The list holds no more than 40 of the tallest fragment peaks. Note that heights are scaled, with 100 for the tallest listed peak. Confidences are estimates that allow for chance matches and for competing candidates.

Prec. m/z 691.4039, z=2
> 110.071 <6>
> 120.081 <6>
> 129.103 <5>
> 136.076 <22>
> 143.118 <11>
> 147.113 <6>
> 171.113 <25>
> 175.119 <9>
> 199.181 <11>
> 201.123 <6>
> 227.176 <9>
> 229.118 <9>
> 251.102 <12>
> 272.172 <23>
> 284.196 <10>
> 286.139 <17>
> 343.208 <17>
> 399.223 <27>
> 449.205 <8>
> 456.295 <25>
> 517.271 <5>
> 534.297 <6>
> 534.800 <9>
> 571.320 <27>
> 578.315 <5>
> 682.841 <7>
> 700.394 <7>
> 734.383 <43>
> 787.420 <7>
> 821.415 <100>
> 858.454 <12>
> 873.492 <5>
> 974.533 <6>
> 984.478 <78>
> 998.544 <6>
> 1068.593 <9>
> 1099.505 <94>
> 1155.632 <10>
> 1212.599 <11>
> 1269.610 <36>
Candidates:
1. LISPLASPVDEIK [0.90]
Modified residues: none | Theoretical neutral mass: 1380.7864 Da | Precursor mass error: +4.9 ppm | Intensity explained: 12% | Backbone bonds with an ion: 6 of 12 | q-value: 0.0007 | Organism: Rattus norvegicus | Residues whose order the peaks leave open: P4-L5, P8-I12
Assigned peaks: 858.454 (y8) | 199.181 (a2) | 1155.632 (y11) | 534.800 (y10++) | 227.176 (b2) | 1068.593 (y10) | 787.420 (y7) | 700.394 (y6) | 147.113 (y1) | 578.315 (y11++) | 129.103 (y1-H2O)
Probably mixed in: LGLDYSYDLAPR, 2+, precursor 691.85. Ions: 171.113 (b2) | 175.119 (y1) | 272.172 (y2) | 284.196 (b3) | 343.208 (y3) | 399.223 (b4) | 456.295 (y4) | 571.320 (y5) | 734.383 (y6) | 821.415 (y7) | 984.478 (y8) | 1099.505 (y9) | 1269.610 (y11)

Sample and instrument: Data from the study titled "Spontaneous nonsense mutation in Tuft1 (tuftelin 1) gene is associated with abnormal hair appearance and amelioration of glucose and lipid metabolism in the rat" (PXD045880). Taxonomy: Rattus norvegicus. For digestion, trypsin was used. Spectra from Orbitrap Exploris 480, fragmentation method HCD.